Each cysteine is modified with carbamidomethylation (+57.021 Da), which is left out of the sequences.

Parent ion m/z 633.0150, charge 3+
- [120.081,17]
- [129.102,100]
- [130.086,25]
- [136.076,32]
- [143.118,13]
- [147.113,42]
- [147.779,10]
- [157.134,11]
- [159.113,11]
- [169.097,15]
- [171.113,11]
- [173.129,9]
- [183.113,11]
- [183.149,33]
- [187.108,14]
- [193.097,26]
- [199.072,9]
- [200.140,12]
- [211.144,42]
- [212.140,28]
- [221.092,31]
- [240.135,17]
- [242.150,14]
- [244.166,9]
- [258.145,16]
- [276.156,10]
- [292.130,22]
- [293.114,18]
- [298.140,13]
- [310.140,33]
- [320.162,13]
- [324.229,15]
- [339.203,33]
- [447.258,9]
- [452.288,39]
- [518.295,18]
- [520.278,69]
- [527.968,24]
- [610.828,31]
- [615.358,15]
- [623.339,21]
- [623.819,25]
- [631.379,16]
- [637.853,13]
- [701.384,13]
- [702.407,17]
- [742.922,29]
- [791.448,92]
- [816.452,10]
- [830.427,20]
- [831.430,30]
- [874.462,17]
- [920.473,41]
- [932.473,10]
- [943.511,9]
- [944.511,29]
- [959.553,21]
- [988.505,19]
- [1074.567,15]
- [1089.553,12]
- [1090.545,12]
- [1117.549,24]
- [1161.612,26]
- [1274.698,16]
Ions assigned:
  147.11 y1
  447.26 y4
  518.30 y5
  631.38 y6
  959.55 y9
  1161.61 y11
  1274.70 y12
  637.85 y12(2+)
  742.92 y14(2+)
  791.45 y15(2+)
  527.97 y15(3+)
  187.11 b2
  623.34 b6
  129.10 y1-18
  130.09 y1-17
  200.14 y2-18
  169.10 b2-18
  298.14 b3-18
  920.47 b9-18
  159.11 a2
  324.23 internal PII
Interpretation: VSEPPIISN[+0.9840]EKAIATQAK
Probability correct: 99%
Modified residues: deamidation on N9 | Precursor error: +1.5 ppm | Cleavages seen: 10 of 17 | Order not fixed by the main ion series: V1-S2, P5-I6, S8-N9, E10-A12, T15-A17

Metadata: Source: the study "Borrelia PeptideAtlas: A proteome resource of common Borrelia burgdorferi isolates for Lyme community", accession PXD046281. Sampled organism(s): Borreliella burgdorferi. Sample conditions: run type: fraction series; strain: B31-5A4; extract: total proteome, high pH reversed-phase fractionation; fraction: fraction 13.